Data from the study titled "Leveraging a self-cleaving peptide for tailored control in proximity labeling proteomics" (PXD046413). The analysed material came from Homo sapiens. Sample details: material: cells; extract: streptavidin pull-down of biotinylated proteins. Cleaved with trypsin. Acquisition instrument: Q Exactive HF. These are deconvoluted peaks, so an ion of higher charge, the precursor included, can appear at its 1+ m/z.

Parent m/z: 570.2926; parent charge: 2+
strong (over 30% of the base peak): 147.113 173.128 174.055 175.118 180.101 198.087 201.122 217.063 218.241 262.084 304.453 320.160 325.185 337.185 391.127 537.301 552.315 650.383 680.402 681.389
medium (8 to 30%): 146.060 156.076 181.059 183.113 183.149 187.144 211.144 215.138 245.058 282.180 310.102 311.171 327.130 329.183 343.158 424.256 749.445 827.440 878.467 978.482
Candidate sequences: {"M(+15.99)NEVISLW(+3.99)K": "fairly confident, 90%"}
Calculated mass: 1138.5692 Da
Error: +1.2 ppm
Matched intensity: 35%
Cleavages seen: 6 of 8
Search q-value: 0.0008
Observed mass: 1138.571 Da
Residues the ladder does not order: M1-N2, S6-L7
Fragment matches: {"y1": 147.113, "b2-64": 198.087, "b2-17": 245.058, "b2": 262.084, "y2-17": 320.160, "b3-64": 327.130, "y2": 337.185, "int. NEV": 343.158, "b3": 391.127, "y4": 537.301, "y5": 650.383, "y6": 749.445}